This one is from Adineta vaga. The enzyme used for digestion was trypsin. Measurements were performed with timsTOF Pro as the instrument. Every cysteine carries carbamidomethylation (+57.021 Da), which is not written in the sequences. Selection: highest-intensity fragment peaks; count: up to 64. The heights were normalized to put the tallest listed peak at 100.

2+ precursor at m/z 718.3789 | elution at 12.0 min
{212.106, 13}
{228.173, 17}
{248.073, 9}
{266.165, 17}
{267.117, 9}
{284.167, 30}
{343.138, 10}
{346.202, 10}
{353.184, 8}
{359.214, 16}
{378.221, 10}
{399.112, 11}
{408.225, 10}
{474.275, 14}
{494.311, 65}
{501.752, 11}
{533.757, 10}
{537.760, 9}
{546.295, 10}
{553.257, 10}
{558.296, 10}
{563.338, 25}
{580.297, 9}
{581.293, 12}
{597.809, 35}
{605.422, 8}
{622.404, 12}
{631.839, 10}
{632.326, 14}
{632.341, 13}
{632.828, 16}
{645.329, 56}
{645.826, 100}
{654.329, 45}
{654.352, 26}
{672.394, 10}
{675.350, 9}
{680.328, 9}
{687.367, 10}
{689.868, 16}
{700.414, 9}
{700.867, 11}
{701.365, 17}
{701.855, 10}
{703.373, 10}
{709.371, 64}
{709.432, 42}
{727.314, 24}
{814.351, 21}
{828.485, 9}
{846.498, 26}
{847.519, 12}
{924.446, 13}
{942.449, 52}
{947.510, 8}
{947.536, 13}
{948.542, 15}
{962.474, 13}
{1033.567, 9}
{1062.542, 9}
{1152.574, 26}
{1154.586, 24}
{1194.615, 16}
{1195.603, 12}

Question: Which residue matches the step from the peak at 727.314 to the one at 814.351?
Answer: Observed 87.037, residue mass 87.032, matched to serine (S).

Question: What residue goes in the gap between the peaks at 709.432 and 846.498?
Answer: The separation is 137.066, consistent with histidine (H) at residue mass 137.059.

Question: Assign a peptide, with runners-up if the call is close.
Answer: {"GALSCTHSKPIHK": "99%"}

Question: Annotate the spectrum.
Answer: y2 (284.167), y8 2+ (474.275), y4 (494.311), y10 2+ (597.809), y5 (622.404), b12 2+ (645.329), y11-NH3 2+ (645.826), y11 2+ (654.352), y12 2+ (689.868), parent-H2O 2+ (709.371), y6 (709.432), b7 (727.314), b8 (814.351), y7-H2O (828.485), y7 (846.498), b9-H2O (924.446), b9 (942.449), y8 (947.536), y8 isotope (948.542), b11 (1152.574), y10 (1194.615)

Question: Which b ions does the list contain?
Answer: b7, b8, b9, b11 and b12.

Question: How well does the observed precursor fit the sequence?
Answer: Error in ppm: +2.1 (calculated m/z 718.3774).